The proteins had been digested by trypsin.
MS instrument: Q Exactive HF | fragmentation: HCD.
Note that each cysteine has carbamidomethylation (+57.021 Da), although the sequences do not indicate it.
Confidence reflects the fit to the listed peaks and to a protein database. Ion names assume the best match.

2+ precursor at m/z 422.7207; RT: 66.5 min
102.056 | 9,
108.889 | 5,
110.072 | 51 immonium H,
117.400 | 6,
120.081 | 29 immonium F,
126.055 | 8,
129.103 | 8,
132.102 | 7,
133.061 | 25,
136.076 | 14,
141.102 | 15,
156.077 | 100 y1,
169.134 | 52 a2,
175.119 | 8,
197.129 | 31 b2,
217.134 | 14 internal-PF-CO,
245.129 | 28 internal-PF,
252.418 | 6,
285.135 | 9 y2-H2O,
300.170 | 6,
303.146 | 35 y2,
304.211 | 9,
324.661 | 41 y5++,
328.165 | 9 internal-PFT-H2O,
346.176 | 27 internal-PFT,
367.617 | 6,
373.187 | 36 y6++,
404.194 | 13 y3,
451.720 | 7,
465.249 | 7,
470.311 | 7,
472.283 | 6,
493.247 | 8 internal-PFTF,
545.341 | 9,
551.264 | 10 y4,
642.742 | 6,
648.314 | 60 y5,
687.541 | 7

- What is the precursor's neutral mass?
  The neutral mass is 843.427 Da, from (m/z − 1.00728) × 2.

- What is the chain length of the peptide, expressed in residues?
  It has 7 residues.

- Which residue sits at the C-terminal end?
  That is histidine (H).

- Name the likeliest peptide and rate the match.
  VPPFTFH
Confidence: firm, 99%

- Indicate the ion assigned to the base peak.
  m/z 156.077 corresponds to y1, i.e. the last residue (H), charge 1+.

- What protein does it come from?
  Caveolae-associated protein 1 (CAVIN1, Q6NZI2), residues 318 to 324.